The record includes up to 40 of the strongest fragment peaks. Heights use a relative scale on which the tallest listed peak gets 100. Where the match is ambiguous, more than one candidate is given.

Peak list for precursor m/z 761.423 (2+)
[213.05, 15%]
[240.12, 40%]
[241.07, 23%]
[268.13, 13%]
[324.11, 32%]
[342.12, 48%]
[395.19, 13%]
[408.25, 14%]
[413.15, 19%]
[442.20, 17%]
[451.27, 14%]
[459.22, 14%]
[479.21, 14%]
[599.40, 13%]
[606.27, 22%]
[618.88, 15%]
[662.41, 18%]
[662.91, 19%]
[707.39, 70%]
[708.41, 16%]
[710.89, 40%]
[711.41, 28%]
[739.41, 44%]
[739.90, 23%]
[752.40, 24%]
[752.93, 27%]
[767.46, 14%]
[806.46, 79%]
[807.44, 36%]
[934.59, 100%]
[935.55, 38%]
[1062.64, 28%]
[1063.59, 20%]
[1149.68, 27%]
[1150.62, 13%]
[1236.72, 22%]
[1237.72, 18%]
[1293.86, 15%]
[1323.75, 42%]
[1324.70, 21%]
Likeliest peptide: TPSSSKKVTFGLNR
Confidence: 0.99
Runners-up: nothing close
Chemical formula: C66H112N20O21
Calculated mass: 1520.8311 Da
Explained intensity: 64%
Cleavages seen: 10 of 13
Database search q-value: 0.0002
Source protein: Ribosomal RNA processing protein 1 homolog B (RRP1B, Q14684)
Location: 677-690
Residues the ladder does not order: G11-R14
Peak assignments:
b3-H2O: 268.13
b8^2: 408.25
b5-H2O: 442.20
y4: 459.22
y5: 606.27
y11^2: 618.88
y12^2: 662.41
y6: 707.39
y6+i: 708.41
y13^2: 710.89
p-H2O^2: 752.40
y7: 806.46
y7+i: 807.44
y8: 934.59
y8+i: 935.55
y9: 1062.64
b10: 1063.59
y10: 1149.68
y10+i: 1150.62
y11: 1236.72
y11+i: 1237.72
y12: 1323.75
y12+i: 1324.70

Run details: The biological material was derived from Homo sapiens. Sample conditions: strain: HEK293A; material: cells; genotype: co-transfected NTD-RRP1B and CTD-PP1g split TurboID; treatment: biotin labeling; time: 4 h biotin labeling; extract: streptavidin affinity purification, on-bead digestion. Enzyme used for proteolysis: trypsin. Fragmentation was carried out by HCD, with LTQ Orbitrap as the instrument. Fragment masses are of low resolution, good to about 0.5 m/z.